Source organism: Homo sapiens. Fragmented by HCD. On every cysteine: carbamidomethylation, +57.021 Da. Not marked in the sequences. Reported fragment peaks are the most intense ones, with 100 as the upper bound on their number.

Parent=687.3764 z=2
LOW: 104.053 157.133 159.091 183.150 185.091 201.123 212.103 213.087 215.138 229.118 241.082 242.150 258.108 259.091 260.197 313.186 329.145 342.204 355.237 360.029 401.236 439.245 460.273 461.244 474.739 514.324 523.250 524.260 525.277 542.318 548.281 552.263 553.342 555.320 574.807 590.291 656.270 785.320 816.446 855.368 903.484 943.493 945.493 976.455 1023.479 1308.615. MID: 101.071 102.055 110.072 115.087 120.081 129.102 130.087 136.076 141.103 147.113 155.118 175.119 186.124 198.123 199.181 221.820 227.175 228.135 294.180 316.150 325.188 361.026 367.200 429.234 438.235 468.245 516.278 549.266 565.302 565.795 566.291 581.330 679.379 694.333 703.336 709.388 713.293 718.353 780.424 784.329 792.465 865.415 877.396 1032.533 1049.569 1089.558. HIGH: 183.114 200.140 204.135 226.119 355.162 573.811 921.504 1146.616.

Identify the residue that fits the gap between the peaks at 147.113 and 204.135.
The distance between the peaks is 57.022, which fits the residue mass of glycine (G), 57.021.

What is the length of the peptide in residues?
12 residues long.

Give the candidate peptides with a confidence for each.
NLPQELLQAYGK
How sure: 0.99

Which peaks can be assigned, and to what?
immonium Q	101.071
immonium E	102.055
y1-H2O	129.102
y1-NH3	130.087
immonium Y	136.076
y1	147.113
y2-H2O	186.124
internal PQ-CO	198.123
internal LL-CO	199.181
a2	200.140
y2	204.135
internal PQ	226.119
internal LL	227.175
b2	228.135
internal LQ	242.150
internal QE	258.108
internal LQA	313.186
b3	325.188
internal PQE	355.162
internal LLQ	355.237
y3	367.200
y4	438.235
internal LPQE	468.245
y9-H2O(2+)	516.278
y5-NH3	549.266
y10-NH3(2+)	565.302
y5	566.291
y10(2+)	573.811
internal PQELL	581.330
y6	679.379
internal PQELLQ	709.388
y7	792.465
y8	921.504
y9-NH3	1032.533
y9	1049.569
y10	1146.616